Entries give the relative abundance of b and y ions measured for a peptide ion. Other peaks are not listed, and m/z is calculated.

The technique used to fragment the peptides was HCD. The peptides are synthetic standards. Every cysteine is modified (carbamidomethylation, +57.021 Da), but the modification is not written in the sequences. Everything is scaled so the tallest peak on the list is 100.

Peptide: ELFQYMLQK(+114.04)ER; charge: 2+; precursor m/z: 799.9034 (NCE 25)
175.119   13 (y1)
243.134   27 (b2)
304.162   16 (y2)
390.202   11 (b3)
394.225   1 (y5 2+)
518.261   15 (b4)
541.277   6 (y7 2+)
546.299   28 (y3)
605.306   14 (y8 2+)
674.358   51 (y4)
678.840   57 (y9 2+)
681.324   20 (b5)
735.382   4 (y10 2+)
787.442   60 (y5)
812.365   11 (b6)
918.483   78 (y6)
925.449   7 (b7)
1053.507   6 (b8)
1081.546   100 (y7)
1209.604   39 (y8)
1295.645   4 (b9)
1356.673   13 (y9)
1424.688   2 (b10)

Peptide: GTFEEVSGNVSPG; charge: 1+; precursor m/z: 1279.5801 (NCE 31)
173.092   40 (y2)
260.124   51 (y3)
435.187   66 (b4)
564.230   79 (b5)
617.289   19 (y7)
663.298   80 (b6)
750.330   53 (b7)
921.395   56 (b9)
1020.463   100 (b10)
1107.495   20 (b11)

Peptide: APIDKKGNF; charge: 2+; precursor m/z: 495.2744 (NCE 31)
166.086   3 (y1)
169.097   15 (b2)
282.181   6 (b3)
397.208   3 (b4)
411.229   7 (y7 2+)
412.735   4 (b8 2+)
459.756   100 (y8 2+)
465.246   6 (y4)
593.341   8 (y5)
708.367   27 (y6)
821.452   26 (y7)
918.504   6 (y8)

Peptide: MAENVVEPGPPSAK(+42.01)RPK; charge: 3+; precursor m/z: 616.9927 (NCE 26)
203.085   17 (b2)
244.166   1 (y2)
332.127   7 (b3)
400.267   1 (y3)
446.170   5 (b4)
461.777   14 (y8 2+)
490.288   2 (y9 2+)
538.814   100 (y10 2+)
545.239   12 (b5)
603.336   23 (y11 2+)
641.409   1 (y5)
644.307   2 (b6)
652.870   70 (y12 2+)
702.404   18 (y13 2+)
759.425   32 (y14 2+)
773.350   3 (b7)
823.947   38 (y15 2+)
825.494   8 (y7)
859.465   26 (y16 2+)
922.547   3 (y8)
927.424   2 (b9)
979.568   2 (y9)
1076.621   15 (y10)
1205.664   3 (y11)

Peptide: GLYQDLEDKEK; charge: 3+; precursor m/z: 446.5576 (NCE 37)
147.113   50 (y1)
171.113   58 (b2)
276.155   58 (y2)
381.206   17 (y6 2+)
404.250   100 (y3)
438.719   8 (y7 2+)
519.277   83 (y4)
648.320   67 (y5)
761.404   42 (y6)
876.431   75 (y7)

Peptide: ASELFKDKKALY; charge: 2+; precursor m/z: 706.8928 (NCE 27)
159.076   5 (b2)
182.081   6 (y1)
288.119   16 (b3)
295.165   13 (y2)
366.202   2 (y3)
401.203   10 (b4)
494.297   5 (y4)
506.795   3 (y8 2+)
524.295   6 (b9 2+)
548.271   5 (b5)
559.814   19 (b10 2+)
563.337   11 (y9 2+)
616.356   100 (b11 2+)
622.392   8 (y5)
627.858   9 (y10 2+)
671.374   6 (y11 2+)
737.419   8 (y6)
791.393   12 (b7)
865.514   15 (y7)
919.488   7 (b8)
1012.583   18 (y8)
1047.583   11 (b9)
1118.620   10 (b10)
1125.667   3 (y9)

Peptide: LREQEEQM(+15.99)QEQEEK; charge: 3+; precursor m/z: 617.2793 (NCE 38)
147.113   36 (y1)
264.150   5 (b4 2+)
270.192   23 (b2)
276.155   43 (y2)
328.672   7 (b5 2+)
393.193   11 (b6 2+)
399.235   23 (b3)
405.198   18 (y3)
457.222   4 (b7 2+)
469.200   6 (y7 2+)
527.294   72 (b4)
530.740   5 (b8 2+)
533.257   30 (y4)
656.336   100 (b5)
662.299   43 (y5)
785.379   97 (b6)
790.358   39 (y6)
913.437   50 (b7)
937.393   20 (y7)
1060.473   7 (b8)
1065.452   1 (y8)

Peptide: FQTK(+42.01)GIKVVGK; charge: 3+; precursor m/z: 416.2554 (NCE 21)
147.113   1 (y1)
204.134   1 (y2)
276.134   19 (b2)
303.203   1 (y3)
350.739   1 (y7 2+)
402.271   1 (y4)
435.792   6 (y8 2+)
486.316   100 (y9 2+)
530.366   1 (y5)
550.345   30 (y10 2+)
700.472   6 (y7)

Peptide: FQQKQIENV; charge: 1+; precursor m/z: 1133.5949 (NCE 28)
276.134   26 (b2)
404.193   35 (b3)
532.288   14 (b4)
660.346   100 (b5)
730.409   33 (y6)
773.430   90 (b6)
858.468   18 (y7)
902.473   45 (b7)
1016.516   29 (b8)

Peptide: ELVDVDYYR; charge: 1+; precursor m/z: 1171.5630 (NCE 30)
175.119   40 (y1)
243.134   14 (b2)
338.182   9 (y2)
457.229   14 (b4)
501.246   100 (y3)
556.298   6 (b5)
616.273   7 (y4)
671.325   5 (b6)
715.341   60 (y5)

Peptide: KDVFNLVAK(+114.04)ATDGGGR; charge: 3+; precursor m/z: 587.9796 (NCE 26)
175.119   2 (y1)
232.140   1 (y2)
244.129   4 (b2)
281.633   2 (y6 2+)
289.162   3 (y3)
302.658   1 (b5 2+)
317.151   2 (y7 2+)
343.198   7 (b3)
346.183   32 (y4)
359.200   6 (b6 2+)
408.734   7 (b7 2+)
438.220   39 (y8 2+)
444.253   2 (b8 2+)
461.210   36 (y5)
473.739   60 (y9 2+)
490.266   6 (b4)
523.273   15 (y10 2+)
562.258   90 (y6)
565.322   18 (b9 2+)
579.815   7 (y11 2+)
600.840   11 (b10 2+)
604.309   18 (b5)
633.295   100 (y7)
636.836   5 (y12 2+)
651.364   7 (b11 2+)
708.878   8 (b12 2+)
710.371   7 (y13 2+)
717.393   48 (b6)
759.905   5 (y14 2+)
816.461   42 (b7)
875.433   16 (y8)
887.499   26 (b8)
946.470   31 (y9)
1045.538   4 (y10)
1129.636   2 (b9)

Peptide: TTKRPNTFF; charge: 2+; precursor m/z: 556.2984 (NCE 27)
166.086   21 (y1)
203.103   20 (b2)
313.155   24 (y2)
349.701   3 (b6 2+)
400.225   10 (b7 2+)
455.251   17 (y7 2+)
473.759   100 (b8 2+)
487.299   15 (b4)
505.775   16 (y8 2+)
625.298   10 (y5)
698.394   11 (b6)
799.442   21 (b7)
909.494   32 (y7)
946.510   19 (b8)
1010.542   3 (y8)

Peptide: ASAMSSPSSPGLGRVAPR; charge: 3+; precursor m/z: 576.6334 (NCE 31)
159.076   4 (b2)
175.119   2 (y1)
230.114   7 (b3)
461.783   5 (y9 2+)
505.299   3 (y10 2+)
548.815   5 (y11 2+)
597.341   90 (y12 2+)
640.857   47 (y13 2+)
684.373   100 (y14 2+)
749.893   26 (y15 2+)
785.412   14 (y16 2+)
828.928   2 (y17 2+)